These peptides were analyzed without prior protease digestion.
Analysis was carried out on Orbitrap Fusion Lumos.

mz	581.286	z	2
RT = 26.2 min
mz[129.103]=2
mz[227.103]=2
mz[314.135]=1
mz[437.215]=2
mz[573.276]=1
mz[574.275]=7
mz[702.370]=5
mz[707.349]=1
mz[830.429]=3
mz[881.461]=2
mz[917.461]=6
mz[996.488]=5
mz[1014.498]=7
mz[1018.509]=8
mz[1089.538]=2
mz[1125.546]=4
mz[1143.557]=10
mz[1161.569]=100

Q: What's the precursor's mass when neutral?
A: 1160.557 Da. Working: subtract the proton mass 1.00728 from the m/z, then multiply by 2.

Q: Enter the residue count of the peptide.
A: Its length is 9 residues.

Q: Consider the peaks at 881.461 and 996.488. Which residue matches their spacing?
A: It works out to 115.027, which fits aspartate (D) (residue mass 115.027).

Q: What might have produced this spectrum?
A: (ac)-TTSQKHRDF [0.99]

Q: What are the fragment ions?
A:
b2-18: 227.103
b3-18: 314.135
y3: 437.215
y4: 574.275
y5: 702.370
b6-18: 707.349
y6: 830.429
b7: 881.461
y7: 917.461
b8: 996.488
y8: 1018.509
precursor: 1161.569

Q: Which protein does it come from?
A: Barrier-to-autointegration factor (BANF1, O75531), residues 2 to 10.

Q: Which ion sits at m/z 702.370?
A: Ion: y5. m/z: 702.370. Corresponds to the last 5 residues (KHRDF), charge 1+.